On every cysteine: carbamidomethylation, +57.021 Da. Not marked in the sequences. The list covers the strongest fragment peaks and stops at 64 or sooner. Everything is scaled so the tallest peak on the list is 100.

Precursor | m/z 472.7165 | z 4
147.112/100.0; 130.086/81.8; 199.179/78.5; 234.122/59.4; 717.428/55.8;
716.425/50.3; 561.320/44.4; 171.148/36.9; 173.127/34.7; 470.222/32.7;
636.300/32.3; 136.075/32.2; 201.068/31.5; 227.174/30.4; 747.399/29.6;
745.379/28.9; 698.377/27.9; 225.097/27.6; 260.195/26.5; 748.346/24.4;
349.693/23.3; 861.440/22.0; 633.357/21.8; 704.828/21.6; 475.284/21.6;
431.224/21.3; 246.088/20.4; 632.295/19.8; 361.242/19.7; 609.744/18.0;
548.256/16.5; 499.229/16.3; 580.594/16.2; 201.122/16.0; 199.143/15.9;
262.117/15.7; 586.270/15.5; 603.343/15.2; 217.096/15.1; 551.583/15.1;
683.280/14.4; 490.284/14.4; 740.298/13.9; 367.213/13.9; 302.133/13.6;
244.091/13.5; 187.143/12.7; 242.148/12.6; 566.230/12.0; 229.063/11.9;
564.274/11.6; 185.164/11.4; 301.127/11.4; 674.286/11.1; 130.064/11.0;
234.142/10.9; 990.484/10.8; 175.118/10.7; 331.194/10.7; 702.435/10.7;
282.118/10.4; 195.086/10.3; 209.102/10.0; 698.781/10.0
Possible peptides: {"MNFSHGSHEYHAETIK": "secure, 99%"}
Modified residues: none; Chemical formula: C82H118N24O26S; Matched intensity: 52%; Cleavages seen: 14 of 15; Source protein: Pyruvate kinase (PKM, A0A671VPU6)
Labelled peaks: y1-NH3 (130.086), Imm-Y (136.075), y1 (147.112), internal HG (195.086), internal HA (209.102), internal SH (225.097), b2-NH3 (229.063), internal NF-CO (234.122), b2 (246.088), y2 (260.195), internal NF (262.117), internal SHG (282.118), internal YH (301.127), internal AET (302.133), y6++ (349.693), y3 (361.242), y7++ (431.224), y12+++ (470.222), y4 (490.284), y13+++ (499.229), y14+++ (548.256), y5 (561.320), y9++ (564.274), y15+++ (586.270), y11++ (636.300), y6 (698.377), y12++ (704.828), y13++ (748.346), y7 (861.440), y8 (990.484)

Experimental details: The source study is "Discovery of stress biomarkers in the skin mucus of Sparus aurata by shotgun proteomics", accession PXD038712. The sample was obtained from Sparus aurata. Sample conditions: material: skin mucus; treatment: repeated net-handling. Cleaved with trypsin. Run on Q Exactive.